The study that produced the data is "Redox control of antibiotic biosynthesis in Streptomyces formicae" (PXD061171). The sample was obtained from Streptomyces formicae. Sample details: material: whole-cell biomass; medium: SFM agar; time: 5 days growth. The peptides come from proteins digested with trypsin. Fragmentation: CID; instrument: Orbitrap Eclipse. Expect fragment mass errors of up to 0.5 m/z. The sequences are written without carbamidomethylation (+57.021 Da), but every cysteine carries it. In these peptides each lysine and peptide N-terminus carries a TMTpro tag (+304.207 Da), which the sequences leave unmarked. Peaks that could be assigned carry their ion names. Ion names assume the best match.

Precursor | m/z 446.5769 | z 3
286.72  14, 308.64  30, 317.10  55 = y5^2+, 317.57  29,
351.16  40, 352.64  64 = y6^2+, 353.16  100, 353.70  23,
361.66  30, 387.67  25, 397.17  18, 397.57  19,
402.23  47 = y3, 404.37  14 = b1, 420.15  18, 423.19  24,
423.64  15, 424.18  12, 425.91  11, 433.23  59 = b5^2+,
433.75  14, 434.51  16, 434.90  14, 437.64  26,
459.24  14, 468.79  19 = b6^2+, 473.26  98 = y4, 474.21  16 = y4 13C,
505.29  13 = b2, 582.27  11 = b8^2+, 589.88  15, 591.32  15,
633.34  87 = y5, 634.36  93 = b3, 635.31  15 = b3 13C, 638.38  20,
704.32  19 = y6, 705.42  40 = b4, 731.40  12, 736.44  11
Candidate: VTEACANLR (very strong)
Theoretical neutral mass: 1336.7094 Da; Intensity explained: 53%; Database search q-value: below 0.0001; Protein match: Fructose-bisphosphate aldolase (KY5_4254, A0A291QCC4); Residues: 328-336; Observed mass: 1336.709 Da